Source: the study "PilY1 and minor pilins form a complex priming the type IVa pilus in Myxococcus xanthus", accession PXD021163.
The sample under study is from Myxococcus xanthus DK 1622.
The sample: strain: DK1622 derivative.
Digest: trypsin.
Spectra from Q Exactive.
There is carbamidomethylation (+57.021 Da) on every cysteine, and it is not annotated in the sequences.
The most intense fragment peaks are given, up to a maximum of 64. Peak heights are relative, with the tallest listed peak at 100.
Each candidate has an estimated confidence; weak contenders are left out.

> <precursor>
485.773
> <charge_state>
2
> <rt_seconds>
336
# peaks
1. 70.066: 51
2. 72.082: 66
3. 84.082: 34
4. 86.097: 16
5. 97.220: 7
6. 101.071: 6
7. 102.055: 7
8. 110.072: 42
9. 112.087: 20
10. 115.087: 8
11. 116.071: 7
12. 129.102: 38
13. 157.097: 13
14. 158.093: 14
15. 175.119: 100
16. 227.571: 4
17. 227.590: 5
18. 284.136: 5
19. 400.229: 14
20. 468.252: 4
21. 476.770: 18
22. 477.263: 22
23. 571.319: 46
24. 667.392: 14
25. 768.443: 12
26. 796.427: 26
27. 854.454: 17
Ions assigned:
175.119	y1
72.082	immonium V
70.066	immonium P
571.319	y5
129.102	a2
796.427	b8
477.263	precursor-NH3²⁺
112.087	immonium R-NH3
476.770	precursor-H2O²⁺
854.454	y8-NH3
400.229	b4
667.392	b7
158.093	y1-NH3
157.097	b2
102.055	immonium E
Sequences that fit: {"VGSRPAVER": 0.98}
Modified residues: none | Formula: C40H71N15O13 | Explained intensity: 76% | Precursor neutral mass: 969.531 Da